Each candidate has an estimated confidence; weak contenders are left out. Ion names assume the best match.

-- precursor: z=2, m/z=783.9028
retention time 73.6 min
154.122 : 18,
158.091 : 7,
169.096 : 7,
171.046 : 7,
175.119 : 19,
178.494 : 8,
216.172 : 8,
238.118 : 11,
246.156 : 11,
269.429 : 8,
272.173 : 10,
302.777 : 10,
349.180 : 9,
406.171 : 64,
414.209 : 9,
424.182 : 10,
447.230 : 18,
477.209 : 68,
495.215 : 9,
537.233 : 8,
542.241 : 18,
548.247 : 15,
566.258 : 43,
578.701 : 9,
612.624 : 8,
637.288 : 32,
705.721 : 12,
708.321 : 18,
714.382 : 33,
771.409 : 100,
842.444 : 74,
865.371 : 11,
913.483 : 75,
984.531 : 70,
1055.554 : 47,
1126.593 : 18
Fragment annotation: y1 +R at 175.119, y5 at 447.230, y8 +PAV at 714.382, y9 +G at 771.409, y10 +A at 842.444, y11 +A at 913.483, y13 +AA at 1055.554, y14 +A at 1126.593, b5-NH3 at 424.182, b6-NH3 at 495.215, b7-NH3 at 566.258, b8-NH3 at 637.288, a2 at 158.091, internal PA at 169.096
Candidate: QGPGTAAAAAGPAVAGSGR (high)
Molecular formula: C64H107N23O23 | Calculated mass: 1565.7910 Da | Matched intensity: 55% | Neutral mass: 1565.791 Da | Peptide ends: one end was not made by the enzyme

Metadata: Sample species: Chlamydomonas reinhardtii. Protease: trypsin. The instrument in this experiment was Q Exactive HF.